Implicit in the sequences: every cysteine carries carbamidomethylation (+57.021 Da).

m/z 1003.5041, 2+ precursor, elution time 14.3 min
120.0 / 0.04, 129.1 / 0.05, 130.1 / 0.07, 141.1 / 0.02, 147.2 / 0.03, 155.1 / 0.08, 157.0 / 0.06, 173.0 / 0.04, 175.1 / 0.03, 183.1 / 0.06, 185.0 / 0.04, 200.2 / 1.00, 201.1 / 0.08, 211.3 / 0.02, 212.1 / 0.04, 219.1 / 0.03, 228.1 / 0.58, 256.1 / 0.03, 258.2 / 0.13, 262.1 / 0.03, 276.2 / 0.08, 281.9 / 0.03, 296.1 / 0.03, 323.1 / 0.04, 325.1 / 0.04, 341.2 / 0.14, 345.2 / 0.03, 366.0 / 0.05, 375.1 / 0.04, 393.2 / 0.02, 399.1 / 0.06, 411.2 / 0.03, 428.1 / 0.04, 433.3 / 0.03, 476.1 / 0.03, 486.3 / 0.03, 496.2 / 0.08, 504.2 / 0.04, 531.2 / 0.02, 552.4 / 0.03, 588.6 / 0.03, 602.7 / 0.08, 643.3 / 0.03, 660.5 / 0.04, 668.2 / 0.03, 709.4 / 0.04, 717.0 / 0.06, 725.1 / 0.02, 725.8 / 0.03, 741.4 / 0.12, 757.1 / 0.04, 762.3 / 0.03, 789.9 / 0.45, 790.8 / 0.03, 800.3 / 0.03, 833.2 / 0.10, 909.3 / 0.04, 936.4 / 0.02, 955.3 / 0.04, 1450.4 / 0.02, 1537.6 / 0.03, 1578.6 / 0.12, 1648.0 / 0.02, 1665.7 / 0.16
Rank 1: NIISPPWDFREFEVEK (prob. 0.99)
Molecular formula: C94H136N22O27; Theoretical neutral mass: 2004.9945 Da; Precursor mass error: -0.4 ppm; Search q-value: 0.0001
Annotated peaks:
120.0 → imm. F
129.1 → y1-H2O
130.1 → y1-NH3
147.2 → y1
200.2 → a2
228.1 → b2
258.2 → y2-H2O
276.2 → y2
341.2 → b3
375.1 → y3
411.2 → b4-NH3
486.3 → y4-H2O
504.2 → y4
741.4 → y11++
762.3 → y6-H2O
789.9 → y12++
833.2 → y13++
936.4 → y7
1578.6 → y12
1665.7 → y13

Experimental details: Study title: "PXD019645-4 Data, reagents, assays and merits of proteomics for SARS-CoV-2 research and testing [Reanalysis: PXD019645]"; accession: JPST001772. Digest: trypsin. Measured on Orbitrap Fusion Lumos. Low-resolution MS/MS; allow 0.5 m/z on fragment masses.